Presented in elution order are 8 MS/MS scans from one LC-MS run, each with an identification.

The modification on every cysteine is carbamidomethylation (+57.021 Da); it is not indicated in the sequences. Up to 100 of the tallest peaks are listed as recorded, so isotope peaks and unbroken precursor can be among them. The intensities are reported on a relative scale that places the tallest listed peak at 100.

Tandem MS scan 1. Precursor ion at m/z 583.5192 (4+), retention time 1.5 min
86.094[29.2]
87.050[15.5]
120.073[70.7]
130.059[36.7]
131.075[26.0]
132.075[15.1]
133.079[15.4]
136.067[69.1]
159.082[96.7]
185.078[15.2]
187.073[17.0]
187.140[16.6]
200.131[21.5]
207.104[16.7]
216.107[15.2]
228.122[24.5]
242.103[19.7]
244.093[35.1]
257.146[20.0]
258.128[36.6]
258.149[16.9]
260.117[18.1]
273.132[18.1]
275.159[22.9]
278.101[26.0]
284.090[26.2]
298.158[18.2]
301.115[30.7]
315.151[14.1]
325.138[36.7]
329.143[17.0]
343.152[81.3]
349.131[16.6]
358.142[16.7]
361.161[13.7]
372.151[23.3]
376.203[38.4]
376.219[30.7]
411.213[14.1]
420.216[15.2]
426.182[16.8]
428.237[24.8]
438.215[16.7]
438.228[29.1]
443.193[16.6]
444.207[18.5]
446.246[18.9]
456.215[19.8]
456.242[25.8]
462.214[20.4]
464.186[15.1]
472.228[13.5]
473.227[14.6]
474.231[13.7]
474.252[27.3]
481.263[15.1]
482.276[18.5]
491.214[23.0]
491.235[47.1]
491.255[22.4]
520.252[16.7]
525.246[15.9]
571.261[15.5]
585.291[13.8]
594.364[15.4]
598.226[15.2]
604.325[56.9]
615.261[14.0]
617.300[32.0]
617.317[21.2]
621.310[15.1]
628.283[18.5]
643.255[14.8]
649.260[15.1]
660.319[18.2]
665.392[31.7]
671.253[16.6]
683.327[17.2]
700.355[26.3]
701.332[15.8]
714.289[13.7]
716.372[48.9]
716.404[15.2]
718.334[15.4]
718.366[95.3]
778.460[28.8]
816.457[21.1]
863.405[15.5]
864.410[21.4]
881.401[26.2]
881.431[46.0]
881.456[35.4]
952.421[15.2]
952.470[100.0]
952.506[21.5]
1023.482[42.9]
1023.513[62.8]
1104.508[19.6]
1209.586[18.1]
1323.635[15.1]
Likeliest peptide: SATTLFGSGWNWAAYNLDTQK
Conf.: near certain, 99%
Alternative assignments: nothing close
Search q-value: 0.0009 | Protein: Superoxide dismutase [Fe] (sodB, P43312) | Organism: Helicobacter pylori
Annotated peaks:
  86.094 immonium L/I
  376.219 y3
  444.207 internal-NLDT
  456.242 b5-H2O
  473.227 y4-H2O
  474.252 b5
  491.255 y4
  604.325 y5
  621.310 b6
  700.355 y6-H2O
  701.332 y6-NH3
  718.366 y6
  864.410 y7-NH3
  881.431 y7
  952.470 y8
  1023.513 y9
  1104.508 b11-H2O
  1209.586 y10
  1323.635 y11

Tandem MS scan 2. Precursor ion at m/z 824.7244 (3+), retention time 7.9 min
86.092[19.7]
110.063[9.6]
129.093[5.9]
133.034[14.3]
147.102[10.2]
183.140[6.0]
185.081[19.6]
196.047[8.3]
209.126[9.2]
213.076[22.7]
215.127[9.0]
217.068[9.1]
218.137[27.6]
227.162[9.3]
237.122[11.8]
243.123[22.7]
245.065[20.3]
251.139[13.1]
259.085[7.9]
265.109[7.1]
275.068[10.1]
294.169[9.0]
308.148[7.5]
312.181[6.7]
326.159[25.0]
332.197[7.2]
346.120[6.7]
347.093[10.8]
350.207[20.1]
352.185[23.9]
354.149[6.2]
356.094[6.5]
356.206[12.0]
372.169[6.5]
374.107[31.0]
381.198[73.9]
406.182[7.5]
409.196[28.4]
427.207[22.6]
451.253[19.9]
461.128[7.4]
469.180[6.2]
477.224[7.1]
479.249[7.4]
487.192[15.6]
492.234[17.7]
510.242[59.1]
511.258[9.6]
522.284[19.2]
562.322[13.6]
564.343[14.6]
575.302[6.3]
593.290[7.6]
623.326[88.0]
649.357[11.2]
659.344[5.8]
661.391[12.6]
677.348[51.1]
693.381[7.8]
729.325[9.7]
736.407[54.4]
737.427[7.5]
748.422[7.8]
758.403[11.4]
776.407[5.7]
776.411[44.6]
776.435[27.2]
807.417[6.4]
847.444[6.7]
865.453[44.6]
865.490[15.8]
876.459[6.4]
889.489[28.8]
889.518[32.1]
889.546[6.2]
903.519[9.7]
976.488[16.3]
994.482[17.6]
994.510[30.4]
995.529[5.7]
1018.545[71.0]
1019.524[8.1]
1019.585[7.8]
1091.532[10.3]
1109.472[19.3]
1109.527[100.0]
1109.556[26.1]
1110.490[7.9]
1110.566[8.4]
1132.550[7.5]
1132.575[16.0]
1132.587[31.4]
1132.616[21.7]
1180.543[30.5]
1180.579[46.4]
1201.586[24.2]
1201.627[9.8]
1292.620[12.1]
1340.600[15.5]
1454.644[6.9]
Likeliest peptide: DPLTIHVLENCADEELLEYAK
Conf.: very likely, 90%
Alternative assignments: nothing close
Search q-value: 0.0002 | Protein: Multifunctional fusion protein (rpoB, A0A387K382) | Organism: Helicobacter pylori
Annotated peaks:
  492.234 y4-H2O
  522.284 b5-H2O
  623.326 y5
  659.344 b6-H2O
  677.348 b6
  736.407 y6
  758.403 b7-H2O
  776.435 b7
  847.444 y7-H2O
  865.453 y7
  889.518 b8
  976.488 y8-H2O
  994.510 y8
  1018.545 b9
  1091.532 y9-H2O
  1109.527 y9
  1132.587 b10
  1180.579 y10
  1292.620 b11
  1340.600 y11
  1454.644 y12

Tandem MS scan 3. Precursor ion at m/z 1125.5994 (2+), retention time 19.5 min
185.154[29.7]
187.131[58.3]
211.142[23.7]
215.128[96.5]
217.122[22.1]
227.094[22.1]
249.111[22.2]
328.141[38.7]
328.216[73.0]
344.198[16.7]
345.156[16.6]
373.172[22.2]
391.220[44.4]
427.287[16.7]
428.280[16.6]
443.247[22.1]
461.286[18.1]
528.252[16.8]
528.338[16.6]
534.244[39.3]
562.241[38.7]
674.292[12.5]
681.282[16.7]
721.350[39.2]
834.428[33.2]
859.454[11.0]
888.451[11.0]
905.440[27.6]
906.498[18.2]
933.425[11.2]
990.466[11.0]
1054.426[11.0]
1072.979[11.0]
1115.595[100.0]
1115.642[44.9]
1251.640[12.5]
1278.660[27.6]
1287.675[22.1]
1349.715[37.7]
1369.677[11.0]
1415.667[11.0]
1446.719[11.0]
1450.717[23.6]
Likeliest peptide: TLIVFPETAYPIALENSPFK
Conf.: very likely, 90%
Alternative assignments: nothing close
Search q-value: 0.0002 | Protein: Apolipoprotein N-acyltransferase (lnt, O24982) | Organism: Helicobacter pylori
Annotated peaks:
  328.216 b3
  427.287 b4
  562.241 internal-PETAY
  721.350 y6
  834.428 y7
  888.451 y8-NH3
  1115.595 y10
  1278.660 y11
  1349.715 y12

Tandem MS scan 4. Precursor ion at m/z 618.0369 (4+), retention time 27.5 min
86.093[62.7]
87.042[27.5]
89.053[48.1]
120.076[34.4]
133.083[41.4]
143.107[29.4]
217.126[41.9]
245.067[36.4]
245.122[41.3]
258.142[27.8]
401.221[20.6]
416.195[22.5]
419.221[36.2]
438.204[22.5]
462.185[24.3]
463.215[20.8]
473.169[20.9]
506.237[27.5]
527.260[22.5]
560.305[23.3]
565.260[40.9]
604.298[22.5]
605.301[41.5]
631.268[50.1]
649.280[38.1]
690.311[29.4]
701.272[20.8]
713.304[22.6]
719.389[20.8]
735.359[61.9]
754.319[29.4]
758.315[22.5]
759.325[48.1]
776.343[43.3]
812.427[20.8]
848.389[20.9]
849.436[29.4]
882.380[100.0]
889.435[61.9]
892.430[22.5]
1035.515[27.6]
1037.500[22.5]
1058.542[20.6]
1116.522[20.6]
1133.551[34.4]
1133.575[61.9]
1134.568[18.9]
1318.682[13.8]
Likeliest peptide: ATTQWFILMDEPFIQNDGSQK
Conf.: very likely, 90%
Alternative assignments: nothing close
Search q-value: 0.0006 | Protein: Isoleucine--tRNA ligase (ileS, P56456) | Organism: Helicobacter pylori
Annotated peaks:
  86.093 immonium L/I
  258.142 y2-NH3
  401.221 y4-H2O
  419.221 y4
  473.169 internal-MDEP
  631.268 y6-NH3
  735.359 b6
  759.325 y7-NH3
  776.343 y7
  889.435 y8
  1116.522 y10-NH3
  1133.551 y10

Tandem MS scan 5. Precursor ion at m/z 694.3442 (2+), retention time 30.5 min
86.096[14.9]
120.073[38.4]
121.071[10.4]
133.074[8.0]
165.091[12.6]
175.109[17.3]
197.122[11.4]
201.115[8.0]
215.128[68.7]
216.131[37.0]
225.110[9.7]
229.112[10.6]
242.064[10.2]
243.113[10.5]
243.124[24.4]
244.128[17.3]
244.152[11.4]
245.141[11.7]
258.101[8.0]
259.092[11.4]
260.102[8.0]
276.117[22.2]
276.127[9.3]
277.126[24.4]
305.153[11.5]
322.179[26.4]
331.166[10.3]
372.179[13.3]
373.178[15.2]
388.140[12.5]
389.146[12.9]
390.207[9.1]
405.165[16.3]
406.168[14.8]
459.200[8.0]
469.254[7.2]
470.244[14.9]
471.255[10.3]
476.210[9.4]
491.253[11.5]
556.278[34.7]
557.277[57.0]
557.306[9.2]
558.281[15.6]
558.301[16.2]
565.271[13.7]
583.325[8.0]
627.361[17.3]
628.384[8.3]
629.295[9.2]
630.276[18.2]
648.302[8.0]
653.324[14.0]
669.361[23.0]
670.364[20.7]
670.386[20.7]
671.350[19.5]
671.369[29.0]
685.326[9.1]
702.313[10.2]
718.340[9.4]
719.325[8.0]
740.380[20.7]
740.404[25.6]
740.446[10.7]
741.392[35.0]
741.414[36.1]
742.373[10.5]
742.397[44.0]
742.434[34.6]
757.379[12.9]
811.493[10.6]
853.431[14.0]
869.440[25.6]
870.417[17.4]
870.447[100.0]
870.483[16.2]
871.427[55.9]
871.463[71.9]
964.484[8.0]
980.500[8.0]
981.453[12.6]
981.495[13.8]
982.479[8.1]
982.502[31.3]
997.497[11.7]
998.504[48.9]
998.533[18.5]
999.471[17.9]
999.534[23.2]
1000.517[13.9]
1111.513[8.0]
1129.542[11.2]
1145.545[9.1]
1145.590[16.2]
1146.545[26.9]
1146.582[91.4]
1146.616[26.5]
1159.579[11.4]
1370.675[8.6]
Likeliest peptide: EIFEEALSFFR
Conf.: very likely, 90%
Alternative assignments: nothing close
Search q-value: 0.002 | Protein: Tetratricopeptide repeat protein (AA977_05175, A0A1A9HFL1) | Organism: Helicobacter pylori
Annotated peaks:
  86.096 immonium L/I
  305.153 y2-NH3
  322.179 y2
  390.207 b3
  469.254 y3
  556.278 y4
  630.276 b5-H2O
  669.361 y5
  685.326 p-H2O 2+
  719.325 b6
  740.404 y6
  869.440 y7
  980.500 y8-H2O
  981.453 y8-NH3
  998.504 y8
  1145.545 y9

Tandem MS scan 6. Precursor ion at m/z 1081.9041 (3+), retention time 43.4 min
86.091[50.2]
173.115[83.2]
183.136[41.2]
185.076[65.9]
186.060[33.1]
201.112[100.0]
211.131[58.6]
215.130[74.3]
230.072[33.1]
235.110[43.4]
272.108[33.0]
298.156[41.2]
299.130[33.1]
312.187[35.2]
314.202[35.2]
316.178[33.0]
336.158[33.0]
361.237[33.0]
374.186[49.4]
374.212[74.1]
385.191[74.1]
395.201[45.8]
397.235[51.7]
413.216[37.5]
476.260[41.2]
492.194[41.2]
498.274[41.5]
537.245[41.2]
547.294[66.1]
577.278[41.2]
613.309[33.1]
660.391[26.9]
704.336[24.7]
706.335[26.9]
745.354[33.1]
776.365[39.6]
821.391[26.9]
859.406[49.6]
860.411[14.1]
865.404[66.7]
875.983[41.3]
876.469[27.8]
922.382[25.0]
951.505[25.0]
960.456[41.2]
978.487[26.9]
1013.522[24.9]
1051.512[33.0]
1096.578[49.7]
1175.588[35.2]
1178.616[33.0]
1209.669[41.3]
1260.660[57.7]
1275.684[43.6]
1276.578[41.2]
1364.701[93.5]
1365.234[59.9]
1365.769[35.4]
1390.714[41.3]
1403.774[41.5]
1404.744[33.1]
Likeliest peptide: SLITTPIYYVNDIPHIGHAYTTLIADTLK
Conf.: very likely, 90%
Alternative assignments: nothing close
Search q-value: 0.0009 | Protein: Methionine--tRNA ligase (metG, P56127) | Organism: Helicobacter pylori
Annotated peaks:
  314.202 b3
  361.237 y3
  660.391 y6
  875.983 y16 2+
  1096.578 y20 2+
  1209.669 y11
  1364.701 y24 2+
  1403.774 y13

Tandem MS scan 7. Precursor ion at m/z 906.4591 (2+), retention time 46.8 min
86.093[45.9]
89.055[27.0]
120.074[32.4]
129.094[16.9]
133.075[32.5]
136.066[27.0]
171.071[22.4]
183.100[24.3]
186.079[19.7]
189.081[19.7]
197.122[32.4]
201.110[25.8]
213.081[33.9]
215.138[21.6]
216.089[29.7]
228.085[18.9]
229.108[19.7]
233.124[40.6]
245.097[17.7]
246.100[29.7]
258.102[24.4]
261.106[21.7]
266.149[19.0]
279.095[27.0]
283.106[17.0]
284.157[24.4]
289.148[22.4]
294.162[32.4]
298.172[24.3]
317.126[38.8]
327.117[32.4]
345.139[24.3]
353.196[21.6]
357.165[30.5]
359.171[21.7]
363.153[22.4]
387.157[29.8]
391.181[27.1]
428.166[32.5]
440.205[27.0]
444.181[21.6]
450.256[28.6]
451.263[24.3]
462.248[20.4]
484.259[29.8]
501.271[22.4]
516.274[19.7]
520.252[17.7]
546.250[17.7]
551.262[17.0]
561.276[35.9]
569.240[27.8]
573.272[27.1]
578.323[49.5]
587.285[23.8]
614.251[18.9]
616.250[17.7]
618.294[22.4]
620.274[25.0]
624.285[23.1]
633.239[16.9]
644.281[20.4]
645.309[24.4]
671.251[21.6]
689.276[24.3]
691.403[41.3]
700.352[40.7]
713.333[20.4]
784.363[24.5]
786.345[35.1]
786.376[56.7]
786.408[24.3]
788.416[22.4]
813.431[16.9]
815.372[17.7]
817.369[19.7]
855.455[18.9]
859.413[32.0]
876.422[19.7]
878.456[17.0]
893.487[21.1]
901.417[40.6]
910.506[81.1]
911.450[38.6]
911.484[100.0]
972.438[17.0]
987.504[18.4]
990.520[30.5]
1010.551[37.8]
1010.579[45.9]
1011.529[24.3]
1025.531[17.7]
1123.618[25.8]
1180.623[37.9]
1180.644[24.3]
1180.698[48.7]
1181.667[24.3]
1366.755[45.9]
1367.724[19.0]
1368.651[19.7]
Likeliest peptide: TSGAEWGLVGYIQGVFK
Conf.: very likely, 90%
Alternative assignments: nothing close
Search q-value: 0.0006
Annotated peaks:
  86.093 immonium L/I
  171.071 b2-H2O
  428.166 b5-H2O
  578.323 y5
  614.251 b6-H2O
  689.276 b7
  691.403 y6
  784.363 b8-H2O
  901.417 b9
  911.484 y8
  1010.579 y9
  1123.618 y10
  1180.644 y11
  1366.755 y12

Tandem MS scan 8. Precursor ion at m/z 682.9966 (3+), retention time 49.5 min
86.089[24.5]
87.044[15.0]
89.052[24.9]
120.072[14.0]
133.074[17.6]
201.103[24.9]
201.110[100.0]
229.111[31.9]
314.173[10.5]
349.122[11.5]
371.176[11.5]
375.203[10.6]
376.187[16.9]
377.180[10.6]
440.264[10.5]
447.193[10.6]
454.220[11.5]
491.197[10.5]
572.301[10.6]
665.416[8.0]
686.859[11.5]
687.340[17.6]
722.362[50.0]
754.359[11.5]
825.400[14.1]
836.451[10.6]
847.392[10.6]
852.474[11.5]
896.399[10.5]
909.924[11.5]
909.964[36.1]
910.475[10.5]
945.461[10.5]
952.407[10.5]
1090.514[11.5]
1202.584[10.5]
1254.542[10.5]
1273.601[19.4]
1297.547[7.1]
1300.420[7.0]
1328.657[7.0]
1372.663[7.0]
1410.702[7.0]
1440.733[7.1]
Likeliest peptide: DIFDIAVALHNDSNLFDK
Conf.: very likely, 90%
Alternative assignments: nothing close
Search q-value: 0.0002 | Protein: Nucleotidyl transferase AbiEii/AbiGii toxin family protein (RGC53_06005, A0AAW8XET8) | Organism: Helicobacter pylori
Annotated peaks:
  375.203 internal-NLF
  376.187 b3
  686.859 y12 2+
  722.362 y13 2+
  754.359 b14-H2O 2+
  909.964 y16 2+
  1202.584 y10
  1273.601 y11
  1372.663 y12

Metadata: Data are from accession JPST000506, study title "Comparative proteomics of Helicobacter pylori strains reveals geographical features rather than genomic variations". The sample was digested using trypsin.